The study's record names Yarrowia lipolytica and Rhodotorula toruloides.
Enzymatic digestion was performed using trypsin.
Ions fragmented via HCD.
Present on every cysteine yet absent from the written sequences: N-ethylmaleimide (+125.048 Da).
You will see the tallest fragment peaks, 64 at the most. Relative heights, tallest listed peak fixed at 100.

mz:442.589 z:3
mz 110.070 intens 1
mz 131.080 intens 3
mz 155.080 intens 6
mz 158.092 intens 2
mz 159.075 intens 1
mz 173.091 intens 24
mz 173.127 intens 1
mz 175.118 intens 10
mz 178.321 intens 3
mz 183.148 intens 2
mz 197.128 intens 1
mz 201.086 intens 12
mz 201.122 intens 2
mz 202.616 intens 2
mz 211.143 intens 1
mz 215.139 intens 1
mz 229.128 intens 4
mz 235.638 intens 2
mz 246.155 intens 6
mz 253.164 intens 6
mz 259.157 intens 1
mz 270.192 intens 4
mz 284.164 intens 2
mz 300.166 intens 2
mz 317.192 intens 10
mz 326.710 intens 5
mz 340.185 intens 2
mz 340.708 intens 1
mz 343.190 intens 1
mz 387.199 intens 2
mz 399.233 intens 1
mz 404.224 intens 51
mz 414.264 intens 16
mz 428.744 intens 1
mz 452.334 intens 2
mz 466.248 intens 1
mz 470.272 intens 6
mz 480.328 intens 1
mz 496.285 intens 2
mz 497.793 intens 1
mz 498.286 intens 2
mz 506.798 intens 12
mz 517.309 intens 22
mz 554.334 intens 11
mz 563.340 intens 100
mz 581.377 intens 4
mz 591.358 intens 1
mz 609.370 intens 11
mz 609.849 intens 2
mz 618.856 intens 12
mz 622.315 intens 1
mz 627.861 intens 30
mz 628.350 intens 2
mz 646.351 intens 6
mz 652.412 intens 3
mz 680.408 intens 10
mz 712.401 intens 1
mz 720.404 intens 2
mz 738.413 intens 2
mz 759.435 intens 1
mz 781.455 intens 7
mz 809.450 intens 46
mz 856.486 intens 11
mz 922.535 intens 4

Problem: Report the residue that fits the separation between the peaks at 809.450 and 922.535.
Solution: Between the peaks lies a gap of 113.085, matching leucine or isoleucine (L/I), for which the residue mass is 113.084.

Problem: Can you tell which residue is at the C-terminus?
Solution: Arginine [R].

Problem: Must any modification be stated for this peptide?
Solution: Yes, this peptide carries deamidation on Q7.

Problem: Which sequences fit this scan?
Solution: AELRPLQ(deam)ISAAR
Chance of being right: 99%

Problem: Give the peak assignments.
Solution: y(1) = 175.12, y(2) = 246.16, y(3) = 317.19, y(4) = 404.22, y(4)++ = 202.62, y(5) = 517.31, y(5)++ = 259.16, y(6) = 646.35, y(7) = 759.44, y(8) = 856.49, y(8)++ = 428.74, y(9)++ = 506.80, y(10)++ = 563.34, y(11)++ = 627.86, b(2) = 201.09, b(4) = 470.27, b(4)++ = 235.64, b(5)++ = 284.16, b(6) = 680.41, b(6)++ = 340.71, b(7) = 809.45, b(8) = 922.54, y(1)-NH3 = 158.09, y(2)-NH3 = 229.13, y(3)-NH3 = 300.17, y(4)-NH3 = 387.20, y(9)-H2O++ = 497.79, y(9)-NH3++ = 498.29, y(10)-H2O++ = 554.33, y(11)-H2O++ = 618.86, b(9)-H2O++ = 496.29, a(2) = 173.09, a(6) = 652.41, a(7) = 781.46, int(SA-CO) = 131.08, int(SA) = 159.08, int(IS-CO) = 173.13, int(PL-CO) = 183.15, int(IS) = 201.12, int(PL) = 211.14, int(LR) = 270.19, int(PLQ(deam)) = 340.19, int(ELR) = 399.23, int(LRPL) = 480.33

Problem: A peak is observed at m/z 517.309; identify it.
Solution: m/z 517.309 represents y(5), namely the last 5 residues (ISAAR), charge 1+.

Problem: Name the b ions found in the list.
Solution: b2, b4, b5, b6, b7 and b8.

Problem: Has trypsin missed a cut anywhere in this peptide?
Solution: It has none.